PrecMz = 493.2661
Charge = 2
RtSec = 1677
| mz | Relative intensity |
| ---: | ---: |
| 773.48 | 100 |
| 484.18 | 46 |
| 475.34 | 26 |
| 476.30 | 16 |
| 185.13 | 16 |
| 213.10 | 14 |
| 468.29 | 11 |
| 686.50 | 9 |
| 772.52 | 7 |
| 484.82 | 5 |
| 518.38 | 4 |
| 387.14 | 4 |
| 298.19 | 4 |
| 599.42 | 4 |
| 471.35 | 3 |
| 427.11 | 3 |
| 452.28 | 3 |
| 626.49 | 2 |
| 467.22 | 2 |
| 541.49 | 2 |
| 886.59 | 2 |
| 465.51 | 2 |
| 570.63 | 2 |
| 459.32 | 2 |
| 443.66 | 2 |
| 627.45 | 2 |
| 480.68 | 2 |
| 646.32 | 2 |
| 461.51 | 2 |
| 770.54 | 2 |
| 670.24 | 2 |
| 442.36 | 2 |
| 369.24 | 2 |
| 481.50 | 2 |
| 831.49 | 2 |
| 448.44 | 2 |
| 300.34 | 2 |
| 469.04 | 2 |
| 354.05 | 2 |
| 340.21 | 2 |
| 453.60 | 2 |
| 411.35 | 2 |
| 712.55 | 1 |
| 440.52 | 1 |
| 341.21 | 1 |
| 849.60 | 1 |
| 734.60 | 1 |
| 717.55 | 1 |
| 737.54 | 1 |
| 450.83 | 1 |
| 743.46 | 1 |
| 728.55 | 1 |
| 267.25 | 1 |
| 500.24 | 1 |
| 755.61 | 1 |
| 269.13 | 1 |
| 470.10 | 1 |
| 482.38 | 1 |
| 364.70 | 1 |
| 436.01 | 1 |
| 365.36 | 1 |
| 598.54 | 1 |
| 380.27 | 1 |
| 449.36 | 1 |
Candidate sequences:
#1 VIASM(+15.99)GHVR, probability 0.90
Mods: oxidation on M5; Elemental formula: C41H72N14O12S; Calculated monoisotopic mass: 984.5175 Da; Precursor error: +0.2 ppm; Backbone bonds with an ion: 3 of 8; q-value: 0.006; Measured neutral mass: 984.518 Da; Residues whose order the peaks leave open: A3-M5, G6-R9
Assigned peaks:
| m/z | ion |
|---|---|
| 468.29 | y4 |
| 773.48 | y7 |
| 886.59 | y8 |
| 213.10 | b2 |
| 518.38 | b5 |
| 185.13 | a2 |
| 484.18 | precursor-H2O(2+) |

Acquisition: The sample analysed here came from Staphylococcus aureus subsp. aureus str. Newman. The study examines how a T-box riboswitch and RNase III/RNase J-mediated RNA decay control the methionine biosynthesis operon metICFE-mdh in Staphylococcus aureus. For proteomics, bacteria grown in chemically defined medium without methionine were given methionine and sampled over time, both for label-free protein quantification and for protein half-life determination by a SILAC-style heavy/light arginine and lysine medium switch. Digested with trypsin. Method used for fragmentation: CID. Fragments were measured at unit resolution, so match them within 0.5 m/z.